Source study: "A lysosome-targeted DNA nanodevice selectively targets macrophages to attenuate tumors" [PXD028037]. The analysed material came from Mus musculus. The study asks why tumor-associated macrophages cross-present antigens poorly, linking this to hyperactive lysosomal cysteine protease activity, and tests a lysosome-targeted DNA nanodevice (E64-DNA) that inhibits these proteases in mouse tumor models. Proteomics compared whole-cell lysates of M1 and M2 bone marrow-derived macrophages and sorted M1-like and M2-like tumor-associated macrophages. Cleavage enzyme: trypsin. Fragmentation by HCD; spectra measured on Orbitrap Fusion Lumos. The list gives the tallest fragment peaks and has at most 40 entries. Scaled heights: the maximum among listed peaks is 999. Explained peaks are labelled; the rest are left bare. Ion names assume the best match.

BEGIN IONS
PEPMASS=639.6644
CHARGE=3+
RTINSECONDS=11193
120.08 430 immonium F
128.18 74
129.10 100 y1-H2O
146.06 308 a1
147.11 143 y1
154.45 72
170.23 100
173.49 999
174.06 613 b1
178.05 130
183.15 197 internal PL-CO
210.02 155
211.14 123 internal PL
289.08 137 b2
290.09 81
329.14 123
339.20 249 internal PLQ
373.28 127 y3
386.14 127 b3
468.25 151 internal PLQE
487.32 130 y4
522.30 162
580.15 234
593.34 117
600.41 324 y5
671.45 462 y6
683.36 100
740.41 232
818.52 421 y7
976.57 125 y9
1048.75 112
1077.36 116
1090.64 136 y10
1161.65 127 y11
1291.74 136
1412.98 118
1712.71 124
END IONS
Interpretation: (ac)-MDPLQEANGTFALNLLK
How sure: firm
PTMs: acetylation on the N-terminus
Chemical formula: C85H137N21O27S
Theoretical neutral mass: 1915.9713 Da
Precursor error: +0.0 ppm
Bond coverage: 12 of 16
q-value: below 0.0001
Neutral mass: 1915.971 Da